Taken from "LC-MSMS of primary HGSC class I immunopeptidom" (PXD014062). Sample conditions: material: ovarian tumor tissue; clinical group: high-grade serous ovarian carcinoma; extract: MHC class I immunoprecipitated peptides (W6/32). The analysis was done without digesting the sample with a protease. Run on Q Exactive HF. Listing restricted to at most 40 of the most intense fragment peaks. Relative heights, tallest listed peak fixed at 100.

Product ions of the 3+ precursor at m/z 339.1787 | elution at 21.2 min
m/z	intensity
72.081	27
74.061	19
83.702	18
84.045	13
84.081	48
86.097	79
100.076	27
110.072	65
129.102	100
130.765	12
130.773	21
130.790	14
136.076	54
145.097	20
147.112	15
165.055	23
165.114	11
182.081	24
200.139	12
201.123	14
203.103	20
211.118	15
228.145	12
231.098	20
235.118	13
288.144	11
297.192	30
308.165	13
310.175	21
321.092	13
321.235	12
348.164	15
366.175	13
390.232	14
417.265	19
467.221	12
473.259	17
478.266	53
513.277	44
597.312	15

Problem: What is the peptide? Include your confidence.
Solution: ATEVHPAKY - 99%

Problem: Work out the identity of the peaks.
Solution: 72.081 is imm. V, 74.061 is imm. T, 84.045 is imm. E-H2O, 84.081 is imm. K-NH3, 110.072 is imm. H, 136.076 is imm. Y, 145.097 is a2, 182.081 is y1, 297.192 is internal-PAK, 308.165 is y5²⁺, 310.175 is y2, 348.164 is internal-EVH-H2O, 366.175 is internal-EVH, 478.266 is y4

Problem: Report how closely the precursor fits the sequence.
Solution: Expected m/z 339.1784; deviation +0.8 ppm.